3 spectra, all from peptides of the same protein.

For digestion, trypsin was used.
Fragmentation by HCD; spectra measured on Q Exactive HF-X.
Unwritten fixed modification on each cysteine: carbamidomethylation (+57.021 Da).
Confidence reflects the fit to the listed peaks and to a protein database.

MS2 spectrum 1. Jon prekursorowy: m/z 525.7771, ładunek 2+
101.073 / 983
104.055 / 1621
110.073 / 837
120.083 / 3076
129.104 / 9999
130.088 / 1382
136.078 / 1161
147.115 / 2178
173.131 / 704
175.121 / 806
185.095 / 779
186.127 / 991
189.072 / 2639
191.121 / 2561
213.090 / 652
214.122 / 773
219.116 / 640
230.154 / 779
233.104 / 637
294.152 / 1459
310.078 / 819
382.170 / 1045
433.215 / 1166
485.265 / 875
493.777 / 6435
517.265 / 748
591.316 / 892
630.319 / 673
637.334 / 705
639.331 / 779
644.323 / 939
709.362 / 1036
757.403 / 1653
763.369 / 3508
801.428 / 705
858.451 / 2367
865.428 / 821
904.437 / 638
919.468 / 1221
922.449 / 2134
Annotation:
ion	m/z
immonium M	104.06
y1-H2O	129.10
y1-NH3	130.09
y1	147.12
b2	186.13
y2-CH4SO	230.15
y2	294.15
y7++	433.22
p-CH4SO++	493.78
p-NH3++	517.27
y5	637.33
b6	644.32
b7	757.40
y7-CH4SO	801.43
y8-CH4SO	858.45
y7	865.43
b8	904.44
y8	922.45
Candidate: KGPMTEIM(+15.99)K (prob. 99%)

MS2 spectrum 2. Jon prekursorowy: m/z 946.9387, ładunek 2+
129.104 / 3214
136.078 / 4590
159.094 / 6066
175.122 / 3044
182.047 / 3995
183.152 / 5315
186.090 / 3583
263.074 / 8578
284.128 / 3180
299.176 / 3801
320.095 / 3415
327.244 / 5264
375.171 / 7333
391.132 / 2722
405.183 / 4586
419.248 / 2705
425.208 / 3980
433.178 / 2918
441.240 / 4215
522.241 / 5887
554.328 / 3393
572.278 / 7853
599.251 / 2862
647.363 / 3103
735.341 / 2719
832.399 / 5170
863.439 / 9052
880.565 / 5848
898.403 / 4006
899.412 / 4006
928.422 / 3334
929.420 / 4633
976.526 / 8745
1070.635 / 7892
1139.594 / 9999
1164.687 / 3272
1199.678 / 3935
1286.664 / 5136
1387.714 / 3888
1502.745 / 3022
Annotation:
ion	m/z
immonium Y	136.08
y1	175.12
b2	263.07
b3	391.13
y3	419.25
y5	647.36
y7	863.44
y8	976.53
y9	1139.59
y10	1286.66
y11	1387.71
y12	1502.75
Candidate: DM(+15.99)QDTFYITDEVLMR (prob. 99%)

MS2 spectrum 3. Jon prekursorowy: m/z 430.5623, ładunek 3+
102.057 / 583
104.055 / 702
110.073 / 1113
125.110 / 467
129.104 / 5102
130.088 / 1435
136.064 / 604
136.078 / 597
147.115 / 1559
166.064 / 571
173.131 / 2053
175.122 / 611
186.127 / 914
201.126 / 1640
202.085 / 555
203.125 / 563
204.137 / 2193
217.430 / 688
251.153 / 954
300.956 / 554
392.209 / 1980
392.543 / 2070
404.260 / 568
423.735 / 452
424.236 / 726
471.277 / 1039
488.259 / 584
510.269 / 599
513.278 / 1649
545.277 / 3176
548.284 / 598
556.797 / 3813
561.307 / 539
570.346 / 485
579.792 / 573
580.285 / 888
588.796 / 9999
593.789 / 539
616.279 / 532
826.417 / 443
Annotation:
ion	m/z
immonium E	102.06
immonium M	104.06
y1-H2O	129.10
y1-NH3	130.09
y1	147.12
a2	173.13
y2-H2O	186.13
b2	201.13
internal SN	202.09
y2	204.14
y7++	423.74
y8++	488.26
y9-CH4SO++	513.28
y9++	545.28
y10-CH4SO++	556.80
y10-H2O++	579.79
y10-NH3++	580.29
y10++	588.80
b7	826.42
Candidate: LSNEERPLM(+15.99)GK (prob. 99%)

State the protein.
Phenylalanine--tRNA ligase alpha subunit (pheS, A0A1D2K9T7, Brochothrix thermosphacta).

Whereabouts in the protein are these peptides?
KGPMTEIMK (37-45), LSNEERPLMGK (50-60), DMQDTFYITDEVLMR (155-169).

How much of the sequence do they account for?
Of 347 residues, they cover 35 (10%).